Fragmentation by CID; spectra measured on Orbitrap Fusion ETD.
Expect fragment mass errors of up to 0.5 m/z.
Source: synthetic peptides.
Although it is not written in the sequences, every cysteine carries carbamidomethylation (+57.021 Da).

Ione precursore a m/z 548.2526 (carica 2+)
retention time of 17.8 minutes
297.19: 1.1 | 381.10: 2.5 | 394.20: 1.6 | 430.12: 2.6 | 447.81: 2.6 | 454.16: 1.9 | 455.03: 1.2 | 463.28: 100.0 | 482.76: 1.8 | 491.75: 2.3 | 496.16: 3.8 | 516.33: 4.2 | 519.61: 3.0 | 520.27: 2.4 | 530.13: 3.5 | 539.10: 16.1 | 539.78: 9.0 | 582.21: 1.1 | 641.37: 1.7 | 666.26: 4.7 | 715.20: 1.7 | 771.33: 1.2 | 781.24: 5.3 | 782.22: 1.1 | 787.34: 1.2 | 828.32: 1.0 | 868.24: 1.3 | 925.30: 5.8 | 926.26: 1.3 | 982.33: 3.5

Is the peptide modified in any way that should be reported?
Yes. Modification list: oxidation on M10.

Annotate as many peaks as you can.
y3 381.10, b5 430.12, y9²⁺ 463.28, y10²⁺ 491.75, y4 496.16, precursor-H2O²⁺ 539.10, b7-H2O 582.21, y6 666.26, y7 781.24, y7 13C 782.22, y9 925.30, y9 13C 926.26, y10 982.33

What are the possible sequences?
#1 LGGSDGLDSM[Oxidation]K [99%]

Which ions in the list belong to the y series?
y3, y4, y6, y7, y9 and y10.

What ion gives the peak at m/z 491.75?
The signal at m/z 491.75 is annotated y10²⁺: the last 10 residues (GGSDGLDSMK), charge 2+.

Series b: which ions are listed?
b5.

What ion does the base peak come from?
m/z 463.28, ion y9²⁺, the last 9 residues (GSDGLDSMK), charge 2+.